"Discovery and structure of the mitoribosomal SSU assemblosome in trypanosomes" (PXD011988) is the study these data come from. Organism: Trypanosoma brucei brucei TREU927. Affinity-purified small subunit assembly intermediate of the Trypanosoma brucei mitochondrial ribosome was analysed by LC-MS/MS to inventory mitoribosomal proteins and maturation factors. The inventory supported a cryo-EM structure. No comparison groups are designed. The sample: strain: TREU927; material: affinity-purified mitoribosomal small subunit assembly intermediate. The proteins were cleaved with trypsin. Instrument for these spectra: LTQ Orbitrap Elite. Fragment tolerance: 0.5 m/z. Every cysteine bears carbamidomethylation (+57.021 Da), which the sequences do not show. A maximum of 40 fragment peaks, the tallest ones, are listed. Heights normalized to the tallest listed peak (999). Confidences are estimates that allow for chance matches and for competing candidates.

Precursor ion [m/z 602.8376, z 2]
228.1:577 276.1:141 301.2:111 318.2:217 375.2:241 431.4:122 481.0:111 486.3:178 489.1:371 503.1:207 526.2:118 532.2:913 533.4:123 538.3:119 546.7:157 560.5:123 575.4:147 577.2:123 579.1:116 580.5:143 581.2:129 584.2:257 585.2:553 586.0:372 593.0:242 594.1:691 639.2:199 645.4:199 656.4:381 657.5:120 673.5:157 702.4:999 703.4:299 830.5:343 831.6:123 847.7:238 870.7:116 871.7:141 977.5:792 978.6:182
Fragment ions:
| m/z | ion |
|---|---|
| 318.2 | y(3) +NGK |
| 431.4 | y(4) +I |
| 532.2 | y(5) +T |
| 645.4 | y(6) +I |
| 702.4 | y(7) +G |
| 830.5 | y(8) +Q |
| 977.5 | y(9) +F |
| 489.1 | y(9) 2+ |
| 228.1 | b(2) +LN |
| 375.2 | b(3) +F |
| 301.2 | y(3)-NH3 |
| 486.3 | b(4)-NH3 |
| 594.1 | precursor-H2O 2+ |
| 533.4 | y(5) isotope |
| 703.4 | y(7) isotope |
| 831.6 | y(8) isotope |
| 978.6 | y(9) isotope |
Peptide matches:
1) LNFQGITINGK 99%
Mods: none | Precursor mass error: -0.4 ppm | Backbone bonds with an ion: 7 of 10 | Protein match: tRNA pseudouridine synthase A, putative (Tb10.70.0780, Q38AZ7)